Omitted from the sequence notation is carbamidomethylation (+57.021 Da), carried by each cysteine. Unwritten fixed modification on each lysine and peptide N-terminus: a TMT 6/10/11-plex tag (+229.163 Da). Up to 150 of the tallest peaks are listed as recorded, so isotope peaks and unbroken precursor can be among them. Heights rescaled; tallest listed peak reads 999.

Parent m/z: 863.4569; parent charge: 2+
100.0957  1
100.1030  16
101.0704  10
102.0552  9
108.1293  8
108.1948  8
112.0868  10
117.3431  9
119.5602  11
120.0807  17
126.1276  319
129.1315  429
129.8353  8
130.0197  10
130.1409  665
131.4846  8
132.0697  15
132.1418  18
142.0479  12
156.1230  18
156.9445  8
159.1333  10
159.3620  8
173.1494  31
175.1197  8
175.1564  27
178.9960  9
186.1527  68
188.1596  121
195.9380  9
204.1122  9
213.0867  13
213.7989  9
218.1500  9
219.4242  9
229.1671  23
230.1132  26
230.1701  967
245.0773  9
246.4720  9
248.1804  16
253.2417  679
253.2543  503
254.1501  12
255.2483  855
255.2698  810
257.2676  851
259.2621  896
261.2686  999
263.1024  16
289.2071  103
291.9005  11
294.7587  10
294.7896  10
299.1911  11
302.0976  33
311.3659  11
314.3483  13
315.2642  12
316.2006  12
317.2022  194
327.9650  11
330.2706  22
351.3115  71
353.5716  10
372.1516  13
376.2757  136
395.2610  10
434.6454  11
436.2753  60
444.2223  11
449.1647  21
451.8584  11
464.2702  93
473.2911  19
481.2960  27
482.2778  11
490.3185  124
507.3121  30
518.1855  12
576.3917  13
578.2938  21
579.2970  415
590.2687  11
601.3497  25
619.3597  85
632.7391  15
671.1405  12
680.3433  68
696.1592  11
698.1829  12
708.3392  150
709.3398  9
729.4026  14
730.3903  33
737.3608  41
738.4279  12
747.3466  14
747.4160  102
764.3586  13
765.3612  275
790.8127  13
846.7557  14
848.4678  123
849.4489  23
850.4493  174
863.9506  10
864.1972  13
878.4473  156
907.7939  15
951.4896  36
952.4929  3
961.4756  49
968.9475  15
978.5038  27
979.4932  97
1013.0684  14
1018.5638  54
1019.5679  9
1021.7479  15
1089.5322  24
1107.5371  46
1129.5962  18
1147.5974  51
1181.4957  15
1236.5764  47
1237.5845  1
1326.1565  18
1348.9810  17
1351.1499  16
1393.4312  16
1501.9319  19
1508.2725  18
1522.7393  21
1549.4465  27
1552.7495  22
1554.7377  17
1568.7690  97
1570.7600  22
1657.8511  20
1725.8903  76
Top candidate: SFDEGLTQENK, 0.99
Modified residues: only the fixed ones | Elemental formula: C69[13C]8H122N16[15N]2O26 | Explained intensity: 41% | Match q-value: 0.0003 | Protein's organism: Mytilus galloprovincialis | Observed mass: 1724.899 Da
Interpreted peaks:
ion	m/z
imm Q	101.0704
imm E	102.0552
imm F	120.0807
reporter ion	126.1276
reporter ion	129.1315
reporter ion	130.1409
whole tag	230.1701
a1	289.2071
DEG internal	302.0976
b1	317.2022
QEN internal	372.1516
y1	376.2757
a2	436.2753
FDEG internal	449.1647
b2	464.2702
y2-17	473.2911
y2	490.3185
b3	579.2970
y3-18	601.3497
y3	619.3597
a4	680.3433
b4	708.3392
b4 M+1	709.3398
y4-18	729.4026
y4-17	730.3903
a5	737.3608
b5-18	747.3466
y4	747.4160
b5	765.3612
y5	848.4678
a6	850.4493
b6	878.4473
b7-18	961.4756
b7	979.4932
y7	1018.5638
y7 M+1	1019.5679
b8-18	1089.5322
y8-18	1129.5962

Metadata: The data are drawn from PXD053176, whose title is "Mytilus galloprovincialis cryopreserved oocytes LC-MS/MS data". Sample source (organism): Mytilus galloprovincialis. Digestion: trypsin. The experiment used LTQ Orbitrap Elite as its mass spectrometer.